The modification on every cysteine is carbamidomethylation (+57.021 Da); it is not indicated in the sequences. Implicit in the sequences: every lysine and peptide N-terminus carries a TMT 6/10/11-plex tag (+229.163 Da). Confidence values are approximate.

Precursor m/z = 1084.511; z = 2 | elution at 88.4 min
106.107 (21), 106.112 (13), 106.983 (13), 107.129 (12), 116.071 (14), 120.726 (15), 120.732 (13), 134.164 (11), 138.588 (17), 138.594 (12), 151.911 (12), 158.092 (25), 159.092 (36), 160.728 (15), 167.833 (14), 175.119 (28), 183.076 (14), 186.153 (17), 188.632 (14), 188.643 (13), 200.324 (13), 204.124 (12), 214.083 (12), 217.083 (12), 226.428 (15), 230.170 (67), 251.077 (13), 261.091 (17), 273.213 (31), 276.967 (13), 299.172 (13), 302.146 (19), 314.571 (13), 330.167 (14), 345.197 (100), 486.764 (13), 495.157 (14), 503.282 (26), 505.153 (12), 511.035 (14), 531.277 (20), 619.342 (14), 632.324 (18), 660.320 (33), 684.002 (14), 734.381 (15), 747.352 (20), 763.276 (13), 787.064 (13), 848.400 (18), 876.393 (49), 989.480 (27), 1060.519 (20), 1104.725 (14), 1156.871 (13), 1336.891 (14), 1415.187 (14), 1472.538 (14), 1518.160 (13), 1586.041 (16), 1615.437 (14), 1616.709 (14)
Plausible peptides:
1. DWESEIANMEALSGSSGR, 0.99
Modifications: only the fixed ones
Chemical formula: C87[13C]4H143N24[15N]O34S
Theoretical neutral mass: 2167.0055 Da
Explained intensity: 47%
Backbone bonds with an ion: 9 of 17
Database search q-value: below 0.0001
From protein: Kismet, isoform C (kis, B7Z002)
Protein positions: 4168-4185
Taxon: Drosophila melanogaster
Stretches of unproven order: N8-E10, A11-G17
Marked peaks: 158.09 y1-NH3, 159.09 imm W, 175.12 y1, 230.17 tag ion, 299.17 internal-IAN, 302.15 y3-NH3, 330.17 internal-SEI, 345.20 b1, 503.28 a2, 531.28 b2, 632.32 a3, 660.32 b3, 734.38 y8, 747.35 b4, 848.40 a5, 876.39 b5, 989.48 b6, 1060.52 b7

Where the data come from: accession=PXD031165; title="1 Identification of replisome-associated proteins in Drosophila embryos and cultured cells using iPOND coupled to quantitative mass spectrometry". The origin of the sample is Drosophila melanogaster. Recorded for this sample: material: whole embryos; time: 3-5 h after egg laying (post-MZT); extract: iPOND streptavidin pull-down of EdU-labelled nascent chromatin; multiplexed conditions: EdU pulse and thymidine chase replicates. The proteins had been digested by trypsin. Fragmentation type: HCD.